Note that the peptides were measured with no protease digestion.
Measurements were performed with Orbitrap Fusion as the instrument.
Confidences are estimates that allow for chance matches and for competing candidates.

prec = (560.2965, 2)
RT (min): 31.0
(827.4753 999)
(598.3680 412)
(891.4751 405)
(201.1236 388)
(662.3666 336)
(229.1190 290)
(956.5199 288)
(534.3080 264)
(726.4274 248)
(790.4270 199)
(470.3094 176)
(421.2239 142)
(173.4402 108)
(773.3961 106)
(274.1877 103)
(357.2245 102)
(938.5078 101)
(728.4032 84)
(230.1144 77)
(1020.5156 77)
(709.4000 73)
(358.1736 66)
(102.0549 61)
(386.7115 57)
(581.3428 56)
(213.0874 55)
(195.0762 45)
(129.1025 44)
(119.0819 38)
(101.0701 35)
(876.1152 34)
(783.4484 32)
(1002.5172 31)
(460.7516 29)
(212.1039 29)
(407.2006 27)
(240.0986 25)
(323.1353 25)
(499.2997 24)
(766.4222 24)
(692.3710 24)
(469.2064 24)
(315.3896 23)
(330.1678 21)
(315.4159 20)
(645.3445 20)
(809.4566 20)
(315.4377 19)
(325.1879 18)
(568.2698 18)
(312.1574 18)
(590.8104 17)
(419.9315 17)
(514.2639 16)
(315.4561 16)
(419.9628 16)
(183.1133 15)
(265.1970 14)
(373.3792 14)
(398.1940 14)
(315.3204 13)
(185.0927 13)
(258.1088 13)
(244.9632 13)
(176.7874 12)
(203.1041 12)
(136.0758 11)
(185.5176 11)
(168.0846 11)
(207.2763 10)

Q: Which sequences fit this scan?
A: VETQQLM(+15.99)RV [firm, 99%]

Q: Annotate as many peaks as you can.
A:
274.1877  y2
421.2239  y3
534.3080  y4
662.3666  y5
790.4270  y6
891.4751  y7
1020.5156  y8
229.1190  b2
330.1678  b3
357.2245  y3-CH4SO
470.3094  y4-CH4SO
598.3680  y5-CH4SO
645.3445  y5-NH3
726.4274  y6-CH4SO
773.3961  y6-NH3
827.4753  y7-CH4SO
956.5199  y8-CH4SO
312.1574  b3-H2O
568.2698  b5-H2O
938.5078  b8-CH4SO
201.1236  a2
358.1736  int TQQ
101.0701  imm Q
102.0549  imm E

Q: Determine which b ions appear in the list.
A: b2 and b3.

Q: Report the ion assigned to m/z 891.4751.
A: At m/z 891.4751 the ion is y7, which denotes the last 7 residues (TQQLMRV), charge 1+.

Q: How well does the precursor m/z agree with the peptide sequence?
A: By calculation the m/z is 560.2950, which means an error of +2.7 ppm.

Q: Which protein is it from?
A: EH domain-containing protein 2 (EHD2, Q9NZN4), residues 224 to 232.